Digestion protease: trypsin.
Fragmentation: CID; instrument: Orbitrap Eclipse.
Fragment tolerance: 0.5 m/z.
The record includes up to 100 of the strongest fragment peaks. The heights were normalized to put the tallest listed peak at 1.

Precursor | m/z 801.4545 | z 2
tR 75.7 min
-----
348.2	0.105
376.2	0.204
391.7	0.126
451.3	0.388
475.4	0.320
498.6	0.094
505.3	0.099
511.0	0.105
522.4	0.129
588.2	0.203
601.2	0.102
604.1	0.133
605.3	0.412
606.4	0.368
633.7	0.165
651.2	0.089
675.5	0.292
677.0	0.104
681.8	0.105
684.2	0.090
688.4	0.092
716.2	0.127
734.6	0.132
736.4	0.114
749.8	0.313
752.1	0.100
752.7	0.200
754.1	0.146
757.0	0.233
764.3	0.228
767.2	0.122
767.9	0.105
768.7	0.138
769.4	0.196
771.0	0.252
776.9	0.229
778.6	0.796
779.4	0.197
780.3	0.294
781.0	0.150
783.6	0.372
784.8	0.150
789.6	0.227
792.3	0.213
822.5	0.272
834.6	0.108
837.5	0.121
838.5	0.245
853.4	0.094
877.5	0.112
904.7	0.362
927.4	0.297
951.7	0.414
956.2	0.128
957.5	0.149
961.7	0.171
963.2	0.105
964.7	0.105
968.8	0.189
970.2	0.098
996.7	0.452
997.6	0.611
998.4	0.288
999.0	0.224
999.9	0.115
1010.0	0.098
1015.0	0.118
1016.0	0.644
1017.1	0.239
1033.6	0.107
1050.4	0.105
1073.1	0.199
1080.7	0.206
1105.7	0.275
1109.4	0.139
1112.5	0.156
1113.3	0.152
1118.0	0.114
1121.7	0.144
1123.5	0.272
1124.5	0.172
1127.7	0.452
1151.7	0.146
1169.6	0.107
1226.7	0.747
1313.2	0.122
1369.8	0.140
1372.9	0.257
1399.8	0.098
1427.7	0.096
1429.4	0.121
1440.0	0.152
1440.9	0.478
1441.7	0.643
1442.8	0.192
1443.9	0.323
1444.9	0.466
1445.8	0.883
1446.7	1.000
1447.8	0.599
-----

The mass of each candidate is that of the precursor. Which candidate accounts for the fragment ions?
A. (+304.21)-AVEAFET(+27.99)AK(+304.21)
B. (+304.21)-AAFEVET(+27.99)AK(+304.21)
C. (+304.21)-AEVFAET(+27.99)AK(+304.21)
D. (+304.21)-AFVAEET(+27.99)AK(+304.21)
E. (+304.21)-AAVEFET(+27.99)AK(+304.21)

A
For the b and y ions, the match counts are 16 for A, 11 for B, 13 for C, 10 for D and 12 for E.

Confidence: probable, 90%
Fragment matches: 348.2 (a1); 376.2 (b1); 451.3 (y1); 475.4 (b2); 522.4 (y2); 675.5 (b4); 822.5 (b5); 927.4 (y5); 951.7 (b6); 1080.7 (b7); 1127.7 (y7); 1151.7 (b8); 1226.7 (y8)